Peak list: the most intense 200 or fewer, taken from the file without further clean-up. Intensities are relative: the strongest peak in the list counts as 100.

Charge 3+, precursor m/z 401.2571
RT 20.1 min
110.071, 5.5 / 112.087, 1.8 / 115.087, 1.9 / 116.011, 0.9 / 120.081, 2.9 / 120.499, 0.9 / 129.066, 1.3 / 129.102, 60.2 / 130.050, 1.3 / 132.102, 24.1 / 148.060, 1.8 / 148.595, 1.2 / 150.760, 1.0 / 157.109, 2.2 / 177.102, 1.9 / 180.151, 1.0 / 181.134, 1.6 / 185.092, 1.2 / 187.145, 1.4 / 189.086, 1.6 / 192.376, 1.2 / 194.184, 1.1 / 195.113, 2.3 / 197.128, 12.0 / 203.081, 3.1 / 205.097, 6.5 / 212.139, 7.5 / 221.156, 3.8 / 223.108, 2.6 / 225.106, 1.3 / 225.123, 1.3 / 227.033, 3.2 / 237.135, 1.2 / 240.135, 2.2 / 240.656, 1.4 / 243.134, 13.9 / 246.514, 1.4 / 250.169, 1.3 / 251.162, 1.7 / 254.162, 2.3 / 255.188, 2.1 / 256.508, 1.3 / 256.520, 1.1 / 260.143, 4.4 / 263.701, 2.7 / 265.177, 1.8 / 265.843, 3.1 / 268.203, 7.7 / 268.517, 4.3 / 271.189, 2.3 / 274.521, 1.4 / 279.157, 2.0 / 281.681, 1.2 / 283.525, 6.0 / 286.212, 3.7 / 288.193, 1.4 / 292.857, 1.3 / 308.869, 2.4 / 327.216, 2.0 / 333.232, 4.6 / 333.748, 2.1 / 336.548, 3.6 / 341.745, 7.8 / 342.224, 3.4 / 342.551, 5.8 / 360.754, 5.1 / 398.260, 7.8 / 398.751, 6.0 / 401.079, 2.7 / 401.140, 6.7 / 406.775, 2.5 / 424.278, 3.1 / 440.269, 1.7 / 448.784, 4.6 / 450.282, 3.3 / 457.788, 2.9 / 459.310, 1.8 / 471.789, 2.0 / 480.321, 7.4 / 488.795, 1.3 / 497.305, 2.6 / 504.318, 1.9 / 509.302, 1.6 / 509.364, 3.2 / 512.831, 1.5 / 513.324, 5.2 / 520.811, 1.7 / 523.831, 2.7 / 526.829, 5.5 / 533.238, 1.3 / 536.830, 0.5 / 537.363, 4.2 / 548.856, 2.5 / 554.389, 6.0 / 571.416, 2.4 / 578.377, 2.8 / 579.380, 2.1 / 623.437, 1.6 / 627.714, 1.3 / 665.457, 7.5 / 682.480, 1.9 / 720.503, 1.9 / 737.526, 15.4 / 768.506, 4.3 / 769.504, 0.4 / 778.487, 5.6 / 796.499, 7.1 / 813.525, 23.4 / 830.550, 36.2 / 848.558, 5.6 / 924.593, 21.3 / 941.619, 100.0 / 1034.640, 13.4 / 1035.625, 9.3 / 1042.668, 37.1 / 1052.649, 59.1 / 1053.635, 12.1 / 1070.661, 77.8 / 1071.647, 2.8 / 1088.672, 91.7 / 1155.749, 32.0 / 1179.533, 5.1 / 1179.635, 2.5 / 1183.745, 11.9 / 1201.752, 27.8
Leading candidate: RRKLKMKEL, probability 0.99
Formula: C52H100N18O12S
Monoisotopic mass: 1200.7489 Da
Mass error: +0.5 ppm
Explained intensity: 48%
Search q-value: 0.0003
From protein: RNA-binding protein 28 (RBM28, Q9NW13)
Organism: Homo sapiens
Residues whose order the peaks leave open: none
Fragment annotation: 132.102 = y1, 157.109 = b2(2+), 221.156 = b3(2+), 554.389 = b4, 682.480 = b5, 341.745 = b5(2+), 813.525 = b6, 941.619 = b7, 1070.661 = b8, 243.134 = y2-H2O, 148.595 = b2-NH3(2+), 424.278 = b3-NH3, 537.363 = b4-NH3, 665.457 = b5-NH3, 333.232 = b5-NH3(2+), 796.499 = b6-NH3, 398.260 = b6-H2O(2+), 398.751 = b6-NH3(2+), 924.593 = b7-NH3, 1052.649 = b8-H2O, 1053.635 = b8-NH3, 526.829 = b8-H2O(2+), 1042.668 = a8, 1201.752 = p, 260.143 = internal KM, 112.087 = R-NH3 immonium

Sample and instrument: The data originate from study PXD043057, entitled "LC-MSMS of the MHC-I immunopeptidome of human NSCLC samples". Taxonomy: Homo sapiens. Sample conditions: material: lung tumor tissue; clinical group: non-small cell lung carcinoma; extract: MHC class I immunoprecipitation (W6/32), eluted peptides. Digestion protocol: none (no protease). Data were collected on orbitrap.